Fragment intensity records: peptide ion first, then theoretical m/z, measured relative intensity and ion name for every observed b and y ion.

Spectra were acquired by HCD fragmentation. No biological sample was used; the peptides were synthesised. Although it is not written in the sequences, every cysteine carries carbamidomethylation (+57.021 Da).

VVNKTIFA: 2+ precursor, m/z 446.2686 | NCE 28
moz:199.14, relInt:57.0, assignment:b2; moz:237.12, relInt:60.0, assignment:y2; moz:313.19, relInt:7.0, assignment:b3; moz:396.73, relInt:5.0, assignment:y7(2+); moz:441.28, relInt:12.0, assignment:b4; moz:451.26, relInt:2.0, assignment:y4; moz:542.33, relInt:13.0, assignment:b5; moz:579.35, relInt:17.0, assignment:y5; moz:655.41, relInt:31.0, assignment:b6; moz:693.39, relInt:100.0, assignment:y6;
moz:792.46, relInt:32.0, assignment:y7; moz:802.48, relInt:7.0, assignment:b7

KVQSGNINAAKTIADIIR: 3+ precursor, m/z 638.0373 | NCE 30
moz:175.12, relInt:12.0, assignment:y1; moz:228.17, relInt:3.0, assignment:b2; moz:288.20, relInt:6.0, assignment:y2; moz:307.67, relInt:1.0, assignment:b6(2+); moz:350.72, relInt:1.0, assignment:y6(2+); moz:356.23, relInt:6.0, assignment:b3; moz:364.21, relInt:5.0, assignment:b7(2+); moz:401.29, relInt:14.0, assignment:y3; moz:443.26, relInt:1.0, assignment:b4; moz:516.31, relInt:17.0, assignment:y4;
moz:556.31, relInt:9.0, assignment:b11(2+); moz:587.35, relInt:60.0, assignment:y5; moz:593.35, relInt:5.0, assignment:y11(2+); moz:606.84, relInt:6.0, assignment:b12(2+); moz:614.33, relInt:10.0, assignment:b6; moz:649.89, relInt:3.0, assignment:y12(2+); moz:663.38, relInt:4.0, assignment:b13(2+); moz:700.44, relInt:49.0, assignment:y6; moz:727.41, relInt:24.0, assignment:b7; moz:756.41, relInt:3.0, assignment:b15(2+);
moz:778.94, relInt:3.0, assignment:y15(2+); moz:801.48, relInt:100.0, assignment:y7; moz:842.97, relInt:4.0, assignment:y16(2+); moz:869.50, relInt:32.0, assignment:b17(2+); moz:892.50, relInt:4.0, assignment:y17(2+); moz:1111.62, relInt:3.0, assignment:b11; moz:1185.69, relInt:4.0, assignment:y11

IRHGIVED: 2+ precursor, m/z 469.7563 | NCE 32
moz:134.04, relInt:18.0, assignment:y1; moz:232.64, relInt:12.0, assignment:b4(2+); moz:263.09, relInt:9.0, assignment:y2; moz:270.19, relInt:9.0, assignment:b2; moz:289.18, relInt:30.0, assignment:b5(2+); moz:338.72, relInt:17.0, assignment:b6(2+); moz:362.16, relInt:4.0, assignment:y3; moz:403.24, relInt:16.0, assignment:b7(2+); moz:407.25, relInt:5.0, assignment:b3; moz:464.27, relInt:39.0, assignment:b4;
moz:577.36, relInt:100.0, assignment:b5; moz:669.32, relInt:3.0, assignment:y6; moz:676.43, relInt:44.0, assignment:b6; moz:805.47, relInt:7.0, assignment:b7; moz:825.42, relInt:3.0, assignment:y7

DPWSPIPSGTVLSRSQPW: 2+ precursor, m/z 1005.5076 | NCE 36
moz:205.10, relInt:5.0, assignment:y1; moz:213.09, relInt:33.0, assignment:b2; moz:302.15, relInt:46.0, assignment:y2; moz:399.17, relInt:44.0, assignment:b3; moz:486.20, relInt:42.0, assignment:b4; moz:583.25, relInt:10.0, assignment:b5; moz:657.84, relInt:10.0, assignment:y12(2+); moz:673.34, relInt:4.0, assignment:y5; moz:696.34, relInt:5.0, assignment:b6; moz:760.37, relInt:11.0, assignment:y6;
moz:873.46, relInt:12.0, assignment:y7; moz:972.53, relInt:8.0, assignment:y8; moz:1073.57, relInt:5.0, assignment:y9; moz:1130.60, relInt:12.0, assignment:y10; moz:1217.63, relInt:11.0, assignment:y11; moz:1314.68, relInt:100.0, assignment:y12; moz:1427.76, relInt:3.0, assignment:y13; moz:1524.82, relInt:14.0, assignment:y14; moz:1611.85, relInt:1.0, assignment:y15

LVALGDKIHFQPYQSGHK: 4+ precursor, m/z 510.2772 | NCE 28
moz:147.11, relInt:2.0, assignment:y1; moz:213.16, relInt:24.0, assignment:b2; moz:284.20, relInt:7.0, assignment:b3; moz:341.19, relInt:2.0, assignment:y3; moz:408.24, relInt:2.0, assignment:b11(3+); moz:408.70, relInt:9.0, assignment:y7(2+); moz:428.23, relInt:9.0, assignment:y4; moz:546.27, relInt:2.0, assignment:y9(2+); moz:547.94, relInt:14.0, assignment:y14(3+); moz:556.28, relInt:8.0, assignment:y5;
moz:585.65, relInt:20.0, assignment:b16(3+); moz:609.32, relInt:100.0, assignment:y16(3+); moz:611.85, relInt:9.0, assignment:b11(2+); moz:614.80, relInt:3.0, assignment:y10(2+); moz:642.34, relInt:17.0, assignment:y17(3+); moz:660.38, relInt:1.0, assignment:b12(2+); moz:719.35, relInt:3.0, assignment:y6; moz:741.91, relInt:2.0, assignment:b13(2+); moz:792.90, relInt:2.0, assignment:y13(2+); moz:816.40, relInt:28.0, assignment:y7;
moz:821.41, relInt:33.0, assignment:y14(2+); moz:877.95, relInt:5.0, assignment:y15(2+); moz:944.46, relInt:1.0, assignment:y8; moz:1091.53, relInt:1.0, assignment:y9; moz:1228.59, relInt:1.0, assignment:y10

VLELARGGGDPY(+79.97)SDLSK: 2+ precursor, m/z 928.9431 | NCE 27
moz:147.11, relInt:4.0, assignment:y1; moz:213.16, relInt:1.0, assignment:b2; moz:234.14, relInt:15.0, assignment:y2; moz:342.20, relInt:3.0, assignment:b3; moz:347.23, relInt:17.0, assignment:y3; moz:455.29, relInt:1.0, assignment:b4; moz:462.26, relInt:3.0, assignment:y4; moz:526.32, relInt:1.0, assignment:b5; moz:549.29, relInt:5.0, assignment:y5; moz:666.29, relInt:1.0, assignment:y12(2+);
moz:682.42, relInt:7.0, assignment:b6; moz:698.32, relInt:1.0, assignment:b13(2+); moz:701.80, relInt:3.0, assignment:y13(2+); moz:739.45, relInt:1.0, assignment:b7; moz:755.83, relInt:8.0, assignment:b14(2+); moz:758.35, relInt:9.0, assignment:y14(2+); moz:796.47, relInt:2.0, assignment:b8; moz:812.37, relInt:3.0, assignment:b15(2+); moz:822.87, relInt:5.0, assignment:y15(2+); moz:853.49, relInt:3.0, assignment:b9;
moz:855.89, relInt:4.0, assignment:b16(2+); moz:879.41, relInt:3.0, assignment:y16(2+); moz:889.37, relInt:80.0, assignment:y7; moz:968.52, relInt:100.0, assignment:b10; moz:1004.40, relInt:2.0, assignment:y8; moz:1061.42, relInt:2.0, assignment:y9; moz:1118.44, relInt:2.0, assignment:y10; moz:1175.46, relInt:7.0, assignment:y11; moz:1308.60, relInt:4.0, assignment:b12; moz:1331.56, relInt:1.0, assignment:y12;
moz:1395.63, relInt:2.0, assignment:b13; moz:1510.66, relInt:10.0, assignment:b14; moz:1623.74, relInt:6.0, assignment:b15

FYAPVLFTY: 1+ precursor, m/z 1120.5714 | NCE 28
moz:182.08, relInt:1.0, assignment:y1; moz:283.13, relInt:15.0, assignment:y2; moz:311.14, relInt:21.0, assignment:b2; moz:382.18, relInt:31.0, assignment:b3; moz:430.20, relInt:9.0, assignment:y3; moz:479.23, relInt:14.0, assignment:b4; moz:543.28, relInt:10.0, assignment:y4; moz:578.30, relInt:42.0, assignment:b5; moz:691.38, relInt:59.0, assignment:b6; moz:739.40, relInt:100.0, assignment:y6;
moz:810.44, relInt:35.0, assignment:y7; moz:838.45, relInt:27.0, assignment:b7; moz:939.50, relInt:9.0, assignment:b8

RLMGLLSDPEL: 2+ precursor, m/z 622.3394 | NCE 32
moz:132.10, relInt:8.0, assignment:y1; moz:261.14, relInt:1.0, assignment:y2; moz:342.71, relInt:2.0, assignment:b6(2+); moz:358.20, relInt:35.0, assignment:y3; moz:401.23, relInt:2.0, assignment:b3; moz:473.22, relInt:3.0, assignment:y4; moz:492.27, relInt:3.0, assignment:b9(2+); moz:571.34, relInt:17.0, assignment:b5; moz:684.42, relInt:12.0, assignment:b6; moz:771.45, relInt:10.0, assignment:b7;
moz:886.48, relInt:100.0, assignment:b8; moz:983.53, relInt:3.0, assignment:b9; moz:1112.58, relInt:15.0, assignment:b10

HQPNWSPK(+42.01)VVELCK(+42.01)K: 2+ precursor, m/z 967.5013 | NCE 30
moz:147.11, relInt:2.0, assignment:y1; moz:266.12, relInt:100.0, assignment:b2; moz:317.22, relInt:12.0, assignment:y2; moz:477.25, relInt:14.0, assignment:y3; moz:590.33, relInt:11.0, assignment:y4; moz:592.84, relInt:2.0, assignment:y9(2+); moz:663.30, relInt:5.0, assignment:b5; moz:672.84, relInt:2.0, assignment:b11(2+); moz:719.38, relInt:15.0, assignment:y5; moz:750.33, relInt:7.0, assignment:b6;
moz:818.44, relInt:13.0, assignment:y6; moz:834.94, relInt:10.0, assignment:y13(2+); moz:917.51, relInt:7.0, assignment:y7; moz:1017.49, relInt:2.0, assignment:b8; moz:1116.56, relInt:5.0, assignment:b9; moz:1184.67, relInt:42.0, assignment:y9; moz:1215.63, relInt:6.0, assignment:b10; moz:1271.70, relInt:15.0, assignment:y10; moz:1344.67, relInt:6.0, assignment:b11; moz:1457.78, relInt:12.0, assignment:y11;
moz:1617.78, relInt:2.0, assignment:b13; moz:1668.88, relInt:64.0, assignment:y13

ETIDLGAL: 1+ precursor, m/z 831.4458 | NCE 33
moz:132.10, relInt:10.6, assignment:y1; moz:203.14, relInt:19.7, assignment:y2; moz:231.10, relInt:42.4, assignment:b2; moz:260.16, relInt:15.1, assignment:y3; moz:344.18, relInt:9.1, assignment:b3; moz:373.24, relInt:21.2, assignment:y4; moz:459.21, relInt:100.0, assignment:b4; moz:572.29, relInt:10.6, assignment:b5; moz:629.31, relInt:7.6, assignment:b6; moz:700.35, relInt:13.6, assignment:b7

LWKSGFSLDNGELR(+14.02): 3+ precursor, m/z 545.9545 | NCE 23
moz:189.13, relInt:6.0, assignment:y1; moz:300.17, relInt:30.0, assignment:b2; moz:301.67, relInt:8.0, assignment:y5(2+); moz:302.22, relInt:21.0, assignment:y2; moz:359.18, relInt:11.0, assignment:y6(2+); moz:360.20, relInt:3.0, assignment:b6(2+); moz:403.71, relInt:7.0, assignment:b7(2+); moz:415.72, relInt:12.0, assignment:y7(2+); moz:428.27, relInt:3.0, assignment:b3; moz:431.26, relInt:12.0, assignment:y3;
moz:459.24, relInt:6.0, assignment:y8(2+); moz:460.26, relInt:10.0, assignment:b8(2+); moz:488.28, relInt:53.0, assignment:y4; moz:515.30, relInt:1.0, assignment:b4; moz:517.77, relInt:38.0, assignment:b9(2+); moz:532.77, relInt:3.0, assignment:y9(2+); moz:572.32, relInt:2.0, assignment:b5; moz:574.79, relInt:9.0, assignment:b10(2+); moz:602.33, relInt:68.0, assignment:y5; moz:604.80, relInt:3.0, assignment:y11(2+);
moz:668.85, relInt:92.0, assignment:y12(2+); moz:717.35, relInt:100.0, assignment:y6; moz:719.39, relInt:12.0, assignment:b6; moz:761.89, relInt:62.0, assignment:y13(2+); moz:806.42, relInt:35.0, assignment:b7; moz:830.44, relInt:12.0, assignment:y7; moz:917.47, relInt:5.0, assignment:y8; moz:919.50, relInt:8.0, assignment:b8; moz:1034.53, relInt:12.0, assignment:b9; moz:1208.59, relInt:3.0, assignment:y11